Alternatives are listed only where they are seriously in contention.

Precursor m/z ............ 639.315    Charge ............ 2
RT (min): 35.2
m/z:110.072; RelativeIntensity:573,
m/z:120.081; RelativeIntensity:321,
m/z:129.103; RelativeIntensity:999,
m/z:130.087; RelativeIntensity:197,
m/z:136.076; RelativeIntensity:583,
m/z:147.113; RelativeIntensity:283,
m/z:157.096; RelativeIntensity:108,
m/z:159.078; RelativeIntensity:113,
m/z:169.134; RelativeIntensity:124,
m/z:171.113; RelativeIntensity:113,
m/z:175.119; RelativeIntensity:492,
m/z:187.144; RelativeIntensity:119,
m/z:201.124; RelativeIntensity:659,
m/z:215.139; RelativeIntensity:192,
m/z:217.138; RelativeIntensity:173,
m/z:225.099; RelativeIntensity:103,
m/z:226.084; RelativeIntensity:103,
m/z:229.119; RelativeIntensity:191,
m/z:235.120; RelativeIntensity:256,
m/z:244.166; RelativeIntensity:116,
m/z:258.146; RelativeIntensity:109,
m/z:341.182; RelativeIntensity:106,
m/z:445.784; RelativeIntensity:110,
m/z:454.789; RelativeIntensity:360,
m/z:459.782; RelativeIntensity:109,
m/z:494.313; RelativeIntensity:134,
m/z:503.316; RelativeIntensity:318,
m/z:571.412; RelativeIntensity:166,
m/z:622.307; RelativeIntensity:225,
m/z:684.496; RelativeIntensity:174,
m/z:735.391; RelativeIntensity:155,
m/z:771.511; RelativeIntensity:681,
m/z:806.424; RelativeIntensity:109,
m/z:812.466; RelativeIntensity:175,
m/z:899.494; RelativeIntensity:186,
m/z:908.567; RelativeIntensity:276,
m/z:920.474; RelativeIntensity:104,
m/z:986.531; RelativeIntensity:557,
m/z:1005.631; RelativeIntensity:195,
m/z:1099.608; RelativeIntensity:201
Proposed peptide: DLENALSESTAK
Confidence: secure, 99%
Lower-ranked matches: -
Molecular formula: C52H88N14O23
Intensity explained: 28%
Backbone bonds with an ion: 6 of 11
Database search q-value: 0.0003
Order taken from the database: D1-L2, S7-A11
Interpreted peaks: 129.103 is y1-H2O, 130.087 is y1-NH3, 147.113 is y1, 201.124 is a2, 229.119 is b2, 622.307 is y6, 735.391 is y7, 806.424 is y8, 920.474 is y9

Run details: The proteins were cleaved with trypsin. For these spectra the fragmentation method was HCD.